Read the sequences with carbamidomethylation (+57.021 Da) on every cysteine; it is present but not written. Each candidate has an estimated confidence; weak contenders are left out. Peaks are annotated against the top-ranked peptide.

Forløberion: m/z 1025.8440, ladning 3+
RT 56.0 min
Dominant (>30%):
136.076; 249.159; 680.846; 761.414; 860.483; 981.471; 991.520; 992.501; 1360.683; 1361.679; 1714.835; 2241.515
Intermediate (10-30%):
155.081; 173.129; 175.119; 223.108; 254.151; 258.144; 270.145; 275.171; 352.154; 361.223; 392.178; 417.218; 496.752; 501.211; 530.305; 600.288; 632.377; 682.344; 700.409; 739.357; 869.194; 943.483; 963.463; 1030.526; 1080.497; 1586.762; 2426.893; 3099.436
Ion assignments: [(175.119, "y1 +R"), (361.223, "y3 +SV"), (632.377, "y6 +ASL"), (761.414, "y7 +E"), (860.483, "y8 +V"), (991.520, "y9 +M"), (1360.683, "y13"), (680.846, "y13^2"), (352.154, "b3 +SYT"), (1714.835, "b16"), (223.108, "a2"), (155.081, "int(PG)"), (501.211, "int(PGSQM)"), (136.076, "imm. Y"), (1361.679, "y13 13C")]
Proposed peptide: SYTIGLGLHSLEADQEPGSQMVEASLSVR isolated at M+1 [90%]
Modified residues: none | Chemical formula: C131H212N36O47S | Bonds covered: 8 of 28 | Organism: Homo sapiens | Order not shown by the fragments: S1-T3, I4-E16, P17-Q20, A24-L26, S27-V28

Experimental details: Sample origin: Homo sapiens. Fragment ions were generated by HCD.